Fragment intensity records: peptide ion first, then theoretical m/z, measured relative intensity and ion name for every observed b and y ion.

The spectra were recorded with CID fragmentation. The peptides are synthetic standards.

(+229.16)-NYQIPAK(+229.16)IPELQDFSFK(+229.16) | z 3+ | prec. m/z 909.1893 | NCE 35
344.213 0.111 (b1);
376.276 0.289 (y1);
507.276 0.089 (b2);
523.344 0.089 (y2);
557.311 0.067 (y7²⁺);
610.376 0.133 (y3);
621.832 0.044 (y8²⁺);
635.335 0.378 (b3);
637.387 0.645 (b7²⁺);
670.358 0.089 (y9²⁺);
693.929 0.755 (b8²⁺);
726.900 0.044 (y10²⁺);
742.456 0.067 (b9²⁺);
748.419 0.467 (b4);
757.445 0.467 (y4);
806.977 0.422 (b10²⁺);
845.472 0.333 (b5);
863.519 0.267 (b11²⁺);
872.472 0.733 (y5);
916.509 0.022 (b6);
927.548 0.111 (b12²⁺);
941.048 0.044 (y12²⁺);
985.062 0.467 (b13²⁺);
989.574 1.000 (y13²⁺);
1000.530 0.089 (y6);
1046.116 0.133 (y14²⁺);
1058.596 0.222 (b14²⁺);
1102.112 0.111 (b15²⁺);
1110.146 0.156 (y15²⁺);
1113.614 0.133 (y7);
1175.646 0.111 (b16²⁺);
1191.677 0.156 (y16²⁺);
1242.657 0.067 (y8);
1273.767 0.067 (b7);
1339.710 0.556 (y9);
1386.851 0.089 (b8);
1452.794 0.067 (y10);
1612.946 0.022 (b10);
1978.141 0.022 (y13)

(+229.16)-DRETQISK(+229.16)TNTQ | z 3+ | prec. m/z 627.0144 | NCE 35
248.124 0.167 (y2);
251.153 0.139 (b2²⁺);
315.674 0.167 (b3²⁺);
345.197 0.389 (b1);
362.167 0.083 (y3);
366.198 0.111 (b4²⁺);
430.227 0.417 (b5²⁺);
463.215 0.167 (y4);
486.769 0.250 (b6²⁺);
501.298 0.083 (b2);
510.798 0.028 (y7²⁺);
530.285 0.333 (b7²⁺);
574.827 0.083 (y8²⁺);
630.341 0.083 (b3);
689.872 0.056 (y10²⁺);
708.914 0.417 (b8²⁺);
731.389 0.056 (b4);
759.438 0.445 (b9²⁺);
767.923 0.861 (y11²⁺);
816.459 1.000 (b10²⁺);
820.473 0.195 (y5);
859.447 0.167 (b5);
866.983 0.278 (b11²⁺);
907.505 0.556 (y6);
972.531 0.111 (b6);
1020.589 0.167 (y7);
1059.563 0.056 (b7);
1148.647 0.028 (y8);
1249.695 0.056 (y9)

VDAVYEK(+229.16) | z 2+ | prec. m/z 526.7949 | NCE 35
215.103 0.050 (b2);
286.140 0.230 (b3);
376.276 0.250 (y1);
384.229 0.020 (y4²⁺);
385.208 0.370 (b4);
419.747 0.110 (y5²⁺);
477.261 0.030 (y6²⁺);
505.318 0.470 (y2);
548.271 0.170 (b5);
668.382 1.000 (y3);
677.314 0.110 (b6);
767.450 0.090 (y4);
838.487 0.040 (y5)

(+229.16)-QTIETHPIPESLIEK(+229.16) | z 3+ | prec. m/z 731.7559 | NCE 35
376.276 0.140 (y1);
409.763 0.020 (y5²⁺);
459.276 0.020 (b2);
470.258 0.380 (b6²⁺);
505.318 0.190 (y2);
518.785 0.180 (b7²⁺);
522.811 0.240 (y7²⁺);
572.361 0.040 (b3);
575.327 0.810 (b8²⁺);
579.353 0.010 (y8²⁺);
618.402 0.160 (y3);
623.853 0.010 (b9²⁺);
627.879 0.160 (y9²⁺);
688.375 0.120 (b10²⁺);
696.408 0.060 (y10²⁺);
701.403 0.190 (b4);
746.932 0.090 (y11²⁺);
788.433 0.060 (b12²⁺);
802.451 0.190 (b5);
811.454 0.010 (y12²⁺);
818.518 0.100 (y5);
844.975 0.120 (b13²⁺);
867.996 0.010 (y13²⁺);
909.496 0.090 (b14²⁺);
918.519 0.020 (y14²⁺);
939.510 0.250 (b6);
947.561 0.020 (y6);
1044.614 1.000 (y7);
1149.646 0.090 (b8);
1157.698 0.020 (y8);
1254.751 0.100 (y9)

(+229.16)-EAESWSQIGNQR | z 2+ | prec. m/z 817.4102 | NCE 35
303.178 0.040 (y2);
358.196 0.080 (y6²⁺);
359.213 0.427 (b1);
401.712 0.027 (y7²⁺);
417.220 0.107 (y3);
430.250 0.320 (b2);
474.242 0.347 (y4);
494.752 0.040 (y8²⁺);
559.292 0.867 (b3);
587.326 0.293 (y5);
602.789 0.027 (y10²⁺);
638.307 0.147 (y11²⁺);
646.325 0.600 (b4);
715.385 0.173 (y6);
802.417 0.960 (y7);
832.404 0.373 (b5);
919.436 0.293 (b6);
988.496 0.307 (y8);
1047.495 0.747 (b7);
1075.528 1.000 (y9);
1160.578 0.467 (b8);
1204.571 0.267 (y10);
1217.600 0.147 (b9);
1275.608 0.626 (y11);
1331.643 0.120 (b10);
1459.702 0.400 (b11)

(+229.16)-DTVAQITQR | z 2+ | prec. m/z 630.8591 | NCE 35
303.178 0.050 (y2);
345.197 0.490 (b1);
404.225 0.110 (y3);
446.245 0.280 (b2);
517.309 0.220 (y4);
545.313 0.440 (b3);
616.350 0.370 (b4);
645.368 0.130 (y5);
716.405 0.550 (y6);
744.409 1.000 (b5);
815.473 0.310 (y7);
857.493 0.640 (b6);
916.521 0.810 (y8);
958.541 0.270 (b7);
1086.599 0.210 (b8)